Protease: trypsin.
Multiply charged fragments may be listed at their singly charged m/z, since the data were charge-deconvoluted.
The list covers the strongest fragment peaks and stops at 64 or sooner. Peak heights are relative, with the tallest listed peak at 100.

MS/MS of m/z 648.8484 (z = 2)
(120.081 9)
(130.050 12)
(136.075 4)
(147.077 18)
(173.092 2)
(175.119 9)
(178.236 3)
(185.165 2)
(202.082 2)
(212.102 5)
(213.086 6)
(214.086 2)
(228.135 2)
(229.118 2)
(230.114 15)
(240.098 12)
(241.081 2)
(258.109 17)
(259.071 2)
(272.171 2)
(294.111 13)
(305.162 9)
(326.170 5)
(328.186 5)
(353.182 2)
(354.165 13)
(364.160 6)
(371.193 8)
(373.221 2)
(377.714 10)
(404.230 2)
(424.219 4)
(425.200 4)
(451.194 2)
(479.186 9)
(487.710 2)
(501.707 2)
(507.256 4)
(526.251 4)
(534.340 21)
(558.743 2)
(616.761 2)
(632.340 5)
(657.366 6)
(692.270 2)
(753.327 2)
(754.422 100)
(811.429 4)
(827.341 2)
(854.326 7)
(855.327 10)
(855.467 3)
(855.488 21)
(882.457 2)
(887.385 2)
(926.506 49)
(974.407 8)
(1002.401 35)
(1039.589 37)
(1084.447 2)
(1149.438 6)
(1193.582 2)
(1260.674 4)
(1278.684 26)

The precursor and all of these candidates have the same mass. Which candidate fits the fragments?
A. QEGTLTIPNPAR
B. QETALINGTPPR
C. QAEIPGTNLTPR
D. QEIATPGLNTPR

Answer D: QEIATPGLNTPR. Matched b and y ions: 3 for A, 6 for B, 4 for C and 11 for D.

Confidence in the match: 99%
What each peak is:
int AT 173.092
y1 175.119
int LN 228.135
a2 230.114
b2-H2O 240.098
b2-NH3 241.081
b2 258.109
y2 272.171
b3-H2O 353.182
b3-NH3 354.165
b3 371.193
y3 373.221
y7^2 377.714
b4-H2O 424.219
b4-NH3 425.200
b5-NH3 526.251
y6 657.366
y7 754.422
y8 855.467
y9 926.506
y10 1039.589